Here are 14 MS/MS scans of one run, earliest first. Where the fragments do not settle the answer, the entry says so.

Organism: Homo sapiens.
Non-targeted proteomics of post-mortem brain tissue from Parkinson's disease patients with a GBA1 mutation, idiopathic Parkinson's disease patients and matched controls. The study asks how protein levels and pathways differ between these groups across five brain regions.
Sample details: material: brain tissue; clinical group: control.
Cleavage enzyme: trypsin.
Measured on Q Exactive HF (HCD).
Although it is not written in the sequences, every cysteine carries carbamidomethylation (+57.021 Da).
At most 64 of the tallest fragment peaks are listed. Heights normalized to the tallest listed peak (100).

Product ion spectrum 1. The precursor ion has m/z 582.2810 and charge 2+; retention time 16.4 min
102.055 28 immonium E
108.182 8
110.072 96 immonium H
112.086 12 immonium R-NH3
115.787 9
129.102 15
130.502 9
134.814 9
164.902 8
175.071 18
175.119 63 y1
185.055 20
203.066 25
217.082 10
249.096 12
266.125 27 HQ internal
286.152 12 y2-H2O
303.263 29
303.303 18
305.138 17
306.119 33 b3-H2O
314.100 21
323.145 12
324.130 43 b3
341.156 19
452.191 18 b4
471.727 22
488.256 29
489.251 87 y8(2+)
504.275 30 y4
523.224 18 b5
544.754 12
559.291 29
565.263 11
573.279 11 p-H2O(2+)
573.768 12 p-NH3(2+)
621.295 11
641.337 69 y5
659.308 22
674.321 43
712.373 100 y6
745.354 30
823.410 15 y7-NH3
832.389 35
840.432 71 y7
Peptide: GQ[Deamidated]HQAHSLER
How sure: near certain
Also possible: none close
PTMs: deamidation on Q2
Precursor mass error: -0.4 ppm
Cleavages seen: 6 of 9
From protein: Myelin proteolipid protein (PLP1, P60201)
Location: 128-137

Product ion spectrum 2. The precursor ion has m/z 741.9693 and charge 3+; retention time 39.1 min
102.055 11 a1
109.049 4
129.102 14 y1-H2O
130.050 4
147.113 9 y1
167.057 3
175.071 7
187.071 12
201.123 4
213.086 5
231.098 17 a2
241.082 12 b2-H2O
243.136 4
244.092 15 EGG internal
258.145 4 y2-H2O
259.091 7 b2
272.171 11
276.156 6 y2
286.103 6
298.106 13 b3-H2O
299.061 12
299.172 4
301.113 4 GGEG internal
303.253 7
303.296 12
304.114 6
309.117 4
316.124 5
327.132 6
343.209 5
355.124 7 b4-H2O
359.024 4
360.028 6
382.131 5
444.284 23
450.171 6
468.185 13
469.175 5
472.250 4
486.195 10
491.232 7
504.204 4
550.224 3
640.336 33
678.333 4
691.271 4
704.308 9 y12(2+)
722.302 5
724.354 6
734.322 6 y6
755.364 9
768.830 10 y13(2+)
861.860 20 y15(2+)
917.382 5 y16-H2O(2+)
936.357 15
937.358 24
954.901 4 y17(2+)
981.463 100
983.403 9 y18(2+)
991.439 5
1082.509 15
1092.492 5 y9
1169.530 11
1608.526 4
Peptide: EEGGEGEEGEETKEAEEEEK
How sure: near certain
Also possible: none close
PTMs: none
Precursor mass error: +1.7 ppm
Cleavages seen: 9 of 19
From protein: Neurofilament light polypeptide (NEFL, P07196)
Location: 509-528

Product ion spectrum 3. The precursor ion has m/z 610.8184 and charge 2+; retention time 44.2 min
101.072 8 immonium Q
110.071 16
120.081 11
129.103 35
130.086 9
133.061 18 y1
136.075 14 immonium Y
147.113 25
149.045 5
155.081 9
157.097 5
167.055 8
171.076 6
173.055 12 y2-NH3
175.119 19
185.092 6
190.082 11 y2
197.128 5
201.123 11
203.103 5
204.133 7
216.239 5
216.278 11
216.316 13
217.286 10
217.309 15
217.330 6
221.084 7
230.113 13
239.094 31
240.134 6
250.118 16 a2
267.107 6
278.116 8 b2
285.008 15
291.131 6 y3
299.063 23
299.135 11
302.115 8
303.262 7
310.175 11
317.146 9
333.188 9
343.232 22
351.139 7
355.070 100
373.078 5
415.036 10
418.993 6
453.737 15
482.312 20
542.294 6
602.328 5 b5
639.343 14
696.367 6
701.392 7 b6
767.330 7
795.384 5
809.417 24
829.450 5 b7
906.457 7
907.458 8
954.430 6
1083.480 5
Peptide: NYKPVVQTTGN
How sure: very likely
Also possible: none close
PTMs: none
Precursor mass error: +2.1 ppm
Cleavages seen: 7 of 10
From protein: Neutral cholesterol ester hydrolase 1 (NCEH1, Q6PIU2)
Location: 299-309

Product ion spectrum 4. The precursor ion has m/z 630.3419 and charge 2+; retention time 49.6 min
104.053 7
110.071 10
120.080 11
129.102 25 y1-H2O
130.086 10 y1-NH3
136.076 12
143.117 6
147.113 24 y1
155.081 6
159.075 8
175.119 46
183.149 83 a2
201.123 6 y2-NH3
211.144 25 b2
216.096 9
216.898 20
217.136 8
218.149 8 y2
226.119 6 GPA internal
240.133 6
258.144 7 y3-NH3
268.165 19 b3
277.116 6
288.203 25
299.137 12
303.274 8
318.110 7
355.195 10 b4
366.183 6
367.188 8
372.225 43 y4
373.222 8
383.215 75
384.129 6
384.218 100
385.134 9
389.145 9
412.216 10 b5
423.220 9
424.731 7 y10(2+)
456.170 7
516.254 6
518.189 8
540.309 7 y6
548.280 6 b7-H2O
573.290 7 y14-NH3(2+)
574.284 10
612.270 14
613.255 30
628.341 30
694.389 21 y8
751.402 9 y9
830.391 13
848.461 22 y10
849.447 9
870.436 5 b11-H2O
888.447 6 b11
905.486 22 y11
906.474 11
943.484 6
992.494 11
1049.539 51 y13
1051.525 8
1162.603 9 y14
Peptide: PLGSGPGPGPAPGAK
How sure: near certain
Also possible: none close
PTMs: none
Precursor mass error: +1.8 ppm
Cleavages seen: 11 of 14
From protein: Protein bassoon (BSN, Q9UPA5)
Location: 399-413

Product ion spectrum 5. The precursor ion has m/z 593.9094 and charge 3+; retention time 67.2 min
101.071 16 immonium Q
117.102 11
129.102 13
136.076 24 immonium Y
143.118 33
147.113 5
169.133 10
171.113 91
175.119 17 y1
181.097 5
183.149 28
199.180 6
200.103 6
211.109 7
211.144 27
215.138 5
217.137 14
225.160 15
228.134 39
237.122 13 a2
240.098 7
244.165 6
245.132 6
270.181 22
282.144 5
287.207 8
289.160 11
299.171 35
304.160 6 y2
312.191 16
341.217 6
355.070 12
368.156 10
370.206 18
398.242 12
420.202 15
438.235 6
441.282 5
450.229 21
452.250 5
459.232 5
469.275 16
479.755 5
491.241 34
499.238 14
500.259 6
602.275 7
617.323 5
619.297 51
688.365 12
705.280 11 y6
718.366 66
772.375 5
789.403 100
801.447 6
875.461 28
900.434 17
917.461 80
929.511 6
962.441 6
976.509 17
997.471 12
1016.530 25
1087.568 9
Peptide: TYTDAMQTYN[Deamidated]GNDER
How sure: long shot
Also possible: none close

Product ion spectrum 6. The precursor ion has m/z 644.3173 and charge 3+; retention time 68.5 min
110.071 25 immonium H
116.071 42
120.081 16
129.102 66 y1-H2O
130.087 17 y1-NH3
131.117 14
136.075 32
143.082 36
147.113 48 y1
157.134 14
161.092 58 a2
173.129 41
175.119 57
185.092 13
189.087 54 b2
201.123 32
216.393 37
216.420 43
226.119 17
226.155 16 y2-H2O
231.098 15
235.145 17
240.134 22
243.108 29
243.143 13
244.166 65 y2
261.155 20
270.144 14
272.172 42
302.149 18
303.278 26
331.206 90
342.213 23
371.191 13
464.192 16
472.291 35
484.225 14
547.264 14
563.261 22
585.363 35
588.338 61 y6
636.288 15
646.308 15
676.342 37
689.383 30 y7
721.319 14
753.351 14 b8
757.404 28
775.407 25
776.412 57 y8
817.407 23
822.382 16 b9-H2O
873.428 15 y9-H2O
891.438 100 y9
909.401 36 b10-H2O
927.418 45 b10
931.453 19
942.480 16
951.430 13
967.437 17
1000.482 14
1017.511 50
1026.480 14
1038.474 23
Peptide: STPSHGSVSSLN[Deamidated]STGSLSPK
How sure: very likely
Also possible: none close
PTMs: deamidation on N12
Precursor mass error: +1.1 ppm
Cleavages seen: 9 of 19
From protein: Epidermal growth factor receptor substrate 15-like 1 (EPS15L1, Q9UBC2)
Location: 238-257

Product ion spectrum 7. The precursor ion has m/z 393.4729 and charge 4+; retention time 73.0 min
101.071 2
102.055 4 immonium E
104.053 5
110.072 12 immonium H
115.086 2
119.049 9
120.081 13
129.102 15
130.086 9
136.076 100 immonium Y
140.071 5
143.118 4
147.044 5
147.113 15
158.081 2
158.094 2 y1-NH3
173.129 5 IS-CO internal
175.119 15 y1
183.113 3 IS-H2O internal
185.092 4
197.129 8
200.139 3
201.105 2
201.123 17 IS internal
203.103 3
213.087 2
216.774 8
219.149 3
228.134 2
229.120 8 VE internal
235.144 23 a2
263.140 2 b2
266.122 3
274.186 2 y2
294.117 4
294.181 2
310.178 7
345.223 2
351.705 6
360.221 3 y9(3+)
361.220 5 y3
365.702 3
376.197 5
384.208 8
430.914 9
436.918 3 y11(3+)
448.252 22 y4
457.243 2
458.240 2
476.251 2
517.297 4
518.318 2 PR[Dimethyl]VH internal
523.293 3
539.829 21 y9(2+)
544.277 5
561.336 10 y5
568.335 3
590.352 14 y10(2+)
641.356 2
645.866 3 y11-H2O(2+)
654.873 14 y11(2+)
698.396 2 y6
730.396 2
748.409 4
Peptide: YVETPR[Dimethyl]VHISSVR
How sure: very likely
Also possible: none close
PTMs: dimethylation on R6
Precursor mass error: -0.1 ppm
Cleavages seen: 9 of 12
From protein: Neurofilament light polypeptide (NEFL, P07196)
Location: 18-30

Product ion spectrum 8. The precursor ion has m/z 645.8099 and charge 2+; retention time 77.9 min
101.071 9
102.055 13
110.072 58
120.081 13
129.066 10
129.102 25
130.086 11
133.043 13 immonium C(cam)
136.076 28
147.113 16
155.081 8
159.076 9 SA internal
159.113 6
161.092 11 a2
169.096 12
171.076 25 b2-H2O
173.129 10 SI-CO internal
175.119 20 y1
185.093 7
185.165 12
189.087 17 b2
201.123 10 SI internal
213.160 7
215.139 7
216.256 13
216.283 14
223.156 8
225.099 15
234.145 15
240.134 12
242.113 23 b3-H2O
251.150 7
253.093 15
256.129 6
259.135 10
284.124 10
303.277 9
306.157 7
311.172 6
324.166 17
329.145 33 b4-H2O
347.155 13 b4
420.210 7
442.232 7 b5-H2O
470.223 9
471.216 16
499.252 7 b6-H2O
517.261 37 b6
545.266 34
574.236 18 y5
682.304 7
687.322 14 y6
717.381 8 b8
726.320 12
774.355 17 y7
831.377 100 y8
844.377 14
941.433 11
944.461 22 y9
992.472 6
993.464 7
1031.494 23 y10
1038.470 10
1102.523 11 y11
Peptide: TSASIGSLCAD[Dehydrated]AR
How sure: very likely
Also possible: none close
PTMs: dehydration on D11
Precursor mass error: +1.4 ppm
Cleavages seen: 8 of 12
From protein: Myelin proteolipid protein (PLP1, P60201)
Location: 193-205

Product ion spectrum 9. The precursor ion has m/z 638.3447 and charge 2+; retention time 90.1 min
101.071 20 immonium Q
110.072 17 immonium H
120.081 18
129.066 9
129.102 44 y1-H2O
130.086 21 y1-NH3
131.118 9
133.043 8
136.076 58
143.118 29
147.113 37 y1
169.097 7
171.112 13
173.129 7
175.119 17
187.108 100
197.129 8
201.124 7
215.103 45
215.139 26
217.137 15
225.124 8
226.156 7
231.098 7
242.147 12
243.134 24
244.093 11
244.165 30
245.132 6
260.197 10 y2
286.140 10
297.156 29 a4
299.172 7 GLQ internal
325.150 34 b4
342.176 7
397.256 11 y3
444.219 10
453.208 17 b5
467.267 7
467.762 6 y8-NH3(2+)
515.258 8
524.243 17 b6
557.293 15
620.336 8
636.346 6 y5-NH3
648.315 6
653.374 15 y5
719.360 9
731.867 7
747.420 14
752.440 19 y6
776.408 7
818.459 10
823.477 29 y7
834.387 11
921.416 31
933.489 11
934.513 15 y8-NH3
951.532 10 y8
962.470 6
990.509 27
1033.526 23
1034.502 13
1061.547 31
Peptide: GN[Ammonia-loss]GLQAVQQHIK
How sure: toss-up
Also possible: GNGLQ[Ammonia-loss]AVQQHIK (long shot)
The peaks do not settle the modification site.

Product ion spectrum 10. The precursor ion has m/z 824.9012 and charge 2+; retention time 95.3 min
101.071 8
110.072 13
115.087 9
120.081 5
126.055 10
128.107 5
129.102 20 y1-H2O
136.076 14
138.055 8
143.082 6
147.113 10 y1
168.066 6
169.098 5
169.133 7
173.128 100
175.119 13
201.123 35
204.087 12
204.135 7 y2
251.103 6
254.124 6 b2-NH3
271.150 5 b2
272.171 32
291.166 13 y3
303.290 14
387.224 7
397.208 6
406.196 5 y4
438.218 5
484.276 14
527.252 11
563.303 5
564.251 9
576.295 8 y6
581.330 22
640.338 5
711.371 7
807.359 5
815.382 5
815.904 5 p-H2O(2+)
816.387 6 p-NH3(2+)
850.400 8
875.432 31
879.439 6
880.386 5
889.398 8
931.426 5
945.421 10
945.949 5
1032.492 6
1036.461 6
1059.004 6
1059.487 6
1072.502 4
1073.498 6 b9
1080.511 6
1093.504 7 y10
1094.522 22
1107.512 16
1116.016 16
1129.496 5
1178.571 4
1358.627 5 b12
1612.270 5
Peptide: NRPTSISW[Oxidation]DGLDSGK
How sure: long shot
Also possible: NRP[Oxidation]TSISWDGLDSGK (long shot)
The peaks do not settle the modification site.

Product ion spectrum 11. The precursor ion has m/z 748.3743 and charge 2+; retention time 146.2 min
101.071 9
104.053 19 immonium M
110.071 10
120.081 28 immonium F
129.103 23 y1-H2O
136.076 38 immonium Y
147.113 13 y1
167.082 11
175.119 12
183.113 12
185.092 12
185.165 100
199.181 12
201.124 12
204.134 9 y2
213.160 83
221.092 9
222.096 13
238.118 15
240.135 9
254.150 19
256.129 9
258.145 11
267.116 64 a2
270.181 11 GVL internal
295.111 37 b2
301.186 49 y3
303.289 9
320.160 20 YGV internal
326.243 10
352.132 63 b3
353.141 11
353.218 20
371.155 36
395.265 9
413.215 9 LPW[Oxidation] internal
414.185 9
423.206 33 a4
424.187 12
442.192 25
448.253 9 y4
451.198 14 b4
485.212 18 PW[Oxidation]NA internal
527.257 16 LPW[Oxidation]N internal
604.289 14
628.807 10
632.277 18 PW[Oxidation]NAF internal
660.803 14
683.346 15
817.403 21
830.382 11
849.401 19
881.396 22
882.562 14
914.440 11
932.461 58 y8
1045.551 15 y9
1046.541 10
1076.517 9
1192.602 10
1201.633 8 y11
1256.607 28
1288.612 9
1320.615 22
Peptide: MYGVLPW[Oxidation]NAFPGK
How sure: toss-up
Also possible: MYGVLP[Oxidation]WNAFPGK (long shot)
The peaks do not settle the modification site.

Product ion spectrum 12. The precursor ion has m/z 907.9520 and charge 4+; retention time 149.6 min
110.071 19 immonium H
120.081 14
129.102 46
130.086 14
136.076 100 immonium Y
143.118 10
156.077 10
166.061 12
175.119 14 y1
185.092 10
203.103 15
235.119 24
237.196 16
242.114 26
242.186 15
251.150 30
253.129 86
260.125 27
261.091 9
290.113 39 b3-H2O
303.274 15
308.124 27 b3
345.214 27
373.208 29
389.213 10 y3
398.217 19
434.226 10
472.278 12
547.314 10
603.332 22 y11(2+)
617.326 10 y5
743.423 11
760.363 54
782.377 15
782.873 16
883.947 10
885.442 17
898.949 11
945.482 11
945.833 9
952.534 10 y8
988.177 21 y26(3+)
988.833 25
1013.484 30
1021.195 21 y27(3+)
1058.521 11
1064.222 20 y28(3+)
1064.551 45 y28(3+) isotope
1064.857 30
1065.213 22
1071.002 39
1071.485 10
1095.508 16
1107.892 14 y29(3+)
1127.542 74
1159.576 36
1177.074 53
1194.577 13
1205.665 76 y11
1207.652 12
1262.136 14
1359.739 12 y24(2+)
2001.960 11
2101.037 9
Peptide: GSYMEVEDN[Deamidated]RSQVETDDLILKPGVVHVIDVDR
How sure: likely
Also possible: GSYMEVEDNRSQ[Deamidated]VETDDLILKPGVVHVIDVDR (long shot)
The peaks do not settle the modification site.

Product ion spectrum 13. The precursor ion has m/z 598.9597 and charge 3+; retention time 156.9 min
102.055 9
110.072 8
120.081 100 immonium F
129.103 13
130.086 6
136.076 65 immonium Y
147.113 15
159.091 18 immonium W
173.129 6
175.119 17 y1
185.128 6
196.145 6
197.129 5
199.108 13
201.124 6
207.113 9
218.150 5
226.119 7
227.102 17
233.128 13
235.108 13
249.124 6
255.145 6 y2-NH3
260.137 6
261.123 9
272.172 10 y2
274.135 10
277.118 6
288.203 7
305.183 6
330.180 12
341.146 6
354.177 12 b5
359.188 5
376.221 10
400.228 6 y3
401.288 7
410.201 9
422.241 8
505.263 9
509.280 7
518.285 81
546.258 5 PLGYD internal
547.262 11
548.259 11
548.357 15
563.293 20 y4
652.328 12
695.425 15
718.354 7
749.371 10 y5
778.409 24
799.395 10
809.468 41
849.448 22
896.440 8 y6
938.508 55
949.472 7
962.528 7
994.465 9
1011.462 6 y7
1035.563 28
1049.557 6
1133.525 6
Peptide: PGGAAPLGYDFWYQPR
How sure: near certain
Also possible: none close
PTMs: none
Precursor mass error: +2.6 ppm
Cleavages seen: 8 of 15
From protein: Methanethiol oxidase (SELENBP1, Q13228)
Location: 180-195

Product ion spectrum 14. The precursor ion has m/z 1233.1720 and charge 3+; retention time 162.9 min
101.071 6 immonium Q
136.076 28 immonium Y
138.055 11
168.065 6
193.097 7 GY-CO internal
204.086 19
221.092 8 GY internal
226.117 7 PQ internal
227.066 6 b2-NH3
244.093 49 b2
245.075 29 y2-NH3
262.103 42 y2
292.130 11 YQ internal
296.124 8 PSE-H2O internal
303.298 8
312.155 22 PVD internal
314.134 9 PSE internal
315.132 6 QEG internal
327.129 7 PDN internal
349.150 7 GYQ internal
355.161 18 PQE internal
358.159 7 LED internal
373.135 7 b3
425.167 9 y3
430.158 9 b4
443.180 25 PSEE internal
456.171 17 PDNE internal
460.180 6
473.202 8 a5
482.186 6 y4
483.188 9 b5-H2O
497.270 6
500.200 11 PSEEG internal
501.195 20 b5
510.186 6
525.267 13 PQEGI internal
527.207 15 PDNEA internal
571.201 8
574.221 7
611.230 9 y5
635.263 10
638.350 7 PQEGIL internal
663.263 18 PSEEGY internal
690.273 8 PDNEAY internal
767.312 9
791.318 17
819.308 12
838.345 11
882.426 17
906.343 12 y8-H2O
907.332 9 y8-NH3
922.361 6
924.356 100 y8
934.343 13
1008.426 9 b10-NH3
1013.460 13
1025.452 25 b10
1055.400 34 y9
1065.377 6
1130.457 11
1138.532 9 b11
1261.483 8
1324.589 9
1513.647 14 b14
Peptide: NEEGAPQEGILEDMPVDPDNEAYEMPSEEGYQD
How sure: very likely
Also possible: none close
PTMs: none
Precursor mass error: +1.7 ppm
Cleavages seen: 13 of 32
From protein: Alpha-synuclein (SNCA, P37840)
Location: 103-135